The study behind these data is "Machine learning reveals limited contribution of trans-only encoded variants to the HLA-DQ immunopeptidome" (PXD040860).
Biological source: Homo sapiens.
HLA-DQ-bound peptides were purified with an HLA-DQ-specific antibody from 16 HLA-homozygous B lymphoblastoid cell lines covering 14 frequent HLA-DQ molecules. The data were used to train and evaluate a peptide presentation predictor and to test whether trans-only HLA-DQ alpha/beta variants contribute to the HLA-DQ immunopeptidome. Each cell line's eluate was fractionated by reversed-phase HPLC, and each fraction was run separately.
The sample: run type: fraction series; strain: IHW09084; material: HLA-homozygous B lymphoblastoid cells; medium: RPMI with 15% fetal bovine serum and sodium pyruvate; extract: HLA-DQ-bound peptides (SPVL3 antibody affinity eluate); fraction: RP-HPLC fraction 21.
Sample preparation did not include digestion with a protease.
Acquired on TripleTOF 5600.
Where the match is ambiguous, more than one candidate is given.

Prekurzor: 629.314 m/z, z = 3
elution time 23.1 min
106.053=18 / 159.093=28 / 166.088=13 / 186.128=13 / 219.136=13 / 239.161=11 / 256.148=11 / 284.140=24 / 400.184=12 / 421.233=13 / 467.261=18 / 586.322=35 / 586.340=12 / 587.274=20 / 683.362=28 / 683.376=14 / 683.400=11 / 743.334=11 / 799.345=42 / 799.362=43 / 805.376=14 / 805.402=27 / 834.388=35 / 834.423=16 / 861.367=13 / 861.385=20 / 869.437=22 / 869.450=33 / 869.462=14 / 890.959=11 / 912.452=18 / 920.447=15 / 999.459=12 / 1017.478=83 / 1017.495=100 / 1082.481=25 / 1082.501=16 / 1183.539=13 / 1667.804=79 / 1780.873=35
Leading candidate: ADGKITPWPDSRDLDLS (strong)
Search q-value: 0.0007
Protein's organism: Homo sapiens
Order not fixed by the main ion series: A1-T6, S11-D15
Peak labels: y9 at 1017.478, b15 at 1667.804, b6 at 586.322, b16 at 1780.873, b8 at 869.450, imm. W at 159.093, y7 at 805.402, PW internal at 284.140, b5-H2O at 467.261, y8 at 920.447, b7 at 683.376, y2 at 219.136, y9-H2O at 999.459, b16²⁺ at 890.959